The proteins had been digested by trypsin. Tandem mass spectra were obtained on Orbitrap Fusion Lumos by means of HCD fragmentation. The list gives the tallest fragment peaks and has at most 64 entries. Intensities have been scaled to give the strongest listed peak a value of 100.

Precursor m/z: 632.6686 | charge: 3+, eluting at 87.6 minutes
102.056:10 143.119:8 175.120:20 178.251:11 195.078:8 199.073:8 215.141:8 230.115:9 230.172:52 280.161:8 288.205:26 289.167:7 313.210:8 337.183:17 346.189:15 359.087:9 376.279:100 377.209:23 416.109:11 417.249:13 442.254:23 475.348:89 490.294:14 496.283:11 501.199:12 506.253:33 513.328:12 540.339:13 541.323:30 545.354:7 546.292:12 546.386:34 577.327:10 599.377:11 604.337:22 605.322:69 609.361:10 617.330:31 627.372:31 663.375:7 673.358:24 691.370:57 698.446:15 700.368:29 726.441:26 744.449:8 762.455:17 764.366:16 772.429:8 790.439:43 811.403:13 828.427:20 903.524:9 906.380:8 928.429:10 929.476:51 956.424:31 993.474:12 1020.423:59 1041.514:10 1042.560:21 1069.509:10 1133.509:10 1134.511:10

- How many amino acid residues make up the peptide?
  The peptide has 14 residues.

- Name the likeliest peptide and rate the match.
  [TMT6plex]-M[Oxidation]INSVITQM[Oxidation]AEELR 0.99

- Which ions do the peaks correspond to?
  691.37 b4, 230.17 cleaved tag, 929.48 y8-CH4SO, 790.44 b5, 617.33 y5, 627.37 b4-CH4SO, 700.37 y6-CH4SO, 288.21 y2, 726.44 b5-CH4SO, 673.36 b4-H2O, 377.21 b1, 604.34 b3, 1042.56 y9-CH4SO, 175.12 y1, 828.43 y7-CH4SO, 764.37 y6, 490.29 b2, 417.25 y3, 540.34 b3-CH4SO, 546.29 y4, 993.47 y8, 102.06 E immonium, 903.52 b6, 772.43 b5-H2O, 663.38 a4

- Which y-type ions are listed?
  y1, y2, y3, y4, y5, y6 and y8.

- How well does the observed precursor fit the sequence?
  +7.6 ppm, based on a calculated m/z of 632.6638.

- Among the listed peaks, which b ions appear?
  b1, b2, b3, b4, b5 and b6.